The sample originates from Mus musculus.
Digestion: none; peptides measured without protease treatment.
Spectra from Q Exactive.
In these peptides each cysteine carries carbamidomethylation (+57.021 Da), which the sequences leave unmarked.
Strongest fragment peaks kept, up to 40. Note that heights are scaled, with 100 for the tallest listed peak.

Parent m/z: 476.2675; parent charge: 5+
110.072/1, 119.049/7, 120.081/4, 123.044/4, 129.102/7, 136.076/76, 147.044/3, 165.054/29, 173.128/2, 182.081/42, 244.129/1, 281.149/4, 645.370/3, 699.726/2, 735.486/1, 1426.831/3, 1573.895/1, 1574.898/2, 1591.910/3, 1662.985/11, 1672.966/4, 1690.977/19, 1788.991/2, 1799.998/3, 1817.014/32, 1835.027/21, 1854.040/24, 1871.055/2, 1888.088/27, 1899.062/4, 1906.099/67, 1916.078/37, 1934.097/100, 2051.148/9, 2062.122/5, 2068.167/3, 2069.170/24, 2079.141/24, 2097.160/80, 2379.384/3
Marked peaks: 182.081 -> y(1)+, 281.149 -> y(2)+, 244.129 -> b(2)+, 1835.027 -> b(15)+, 1934.097 -> b(16)+, 645.370 -> b(16)+++, 2097.160 -> b(17)+, 699.726 -> b(17)+++, 1817.014 -> b(15)-H2O+, 1916.078 -> b(16)-H2O+, 2079.141 -> b(17)-H2O+, 1906.099 -> a(16)+, 2069.170 -> a(17)+, 136.076 -> imm Y
Best hit: KDGKKRKRSRKESYSVYVY (0.90)
Formula: C105H173N33O30
Monoisotopic mass: 2376.3026 Da
Precursor error: -0.6 ppm
Bonds covered: 5 of 18
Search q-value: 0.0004